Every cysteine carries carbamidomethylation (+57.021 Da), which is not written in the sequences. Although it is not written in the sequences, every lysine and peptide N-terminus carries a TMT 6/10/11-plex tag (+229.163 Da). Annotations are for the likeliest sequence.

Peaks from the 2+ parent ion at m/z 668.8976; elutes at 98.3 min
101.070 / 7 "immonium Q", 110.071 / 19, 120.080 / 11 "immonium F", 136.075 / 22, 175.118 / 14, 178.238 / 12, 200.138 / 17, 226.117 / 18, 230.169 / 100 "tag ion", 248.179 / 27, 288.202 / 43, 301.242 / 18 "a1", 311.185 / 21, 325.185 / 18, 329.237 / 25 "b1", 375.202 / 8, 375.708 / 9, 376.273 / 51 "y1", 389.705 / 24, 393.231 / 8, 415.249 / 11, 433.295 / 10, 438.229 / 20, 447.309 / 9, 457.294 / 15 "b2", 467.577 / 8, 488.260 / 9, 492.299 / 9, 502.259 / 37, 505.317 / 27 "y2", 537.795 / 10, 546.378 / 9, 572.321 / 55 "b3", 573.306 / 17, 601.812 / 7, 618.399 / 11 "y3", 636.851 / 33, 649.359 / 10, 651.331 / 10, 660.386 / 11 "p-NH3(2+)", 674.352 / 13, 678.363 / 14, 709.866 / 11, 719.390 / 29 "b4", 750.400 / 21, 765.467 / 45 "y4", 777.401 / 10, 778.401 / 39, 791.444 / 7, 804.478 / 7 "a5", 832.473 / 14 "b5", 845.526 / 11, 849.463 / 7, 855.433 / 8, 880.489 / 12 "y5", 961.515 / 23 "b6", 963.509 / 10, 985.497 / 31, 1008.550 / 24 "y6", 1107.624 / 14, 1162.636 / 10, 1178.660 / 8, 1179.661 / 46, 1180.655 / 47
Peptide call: VQDFIEK, probability 0.99
Monoisotopic mass: 1335.7804 Da; Error: +0.2 ppm; Share of listed intensity explained: 38%; Bond coverage: 6 of 6; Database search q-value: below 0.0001; Species: Felis catus; Order taken from the database: none

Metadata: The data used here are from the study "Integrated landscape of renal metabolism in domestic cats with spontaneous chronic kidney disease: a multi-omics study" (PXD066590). Sample from Felis catus. Recorded for this sample: material: kidney cortex. Protease used: trypsin. Spectra from Orbitrap Fusion Lumos.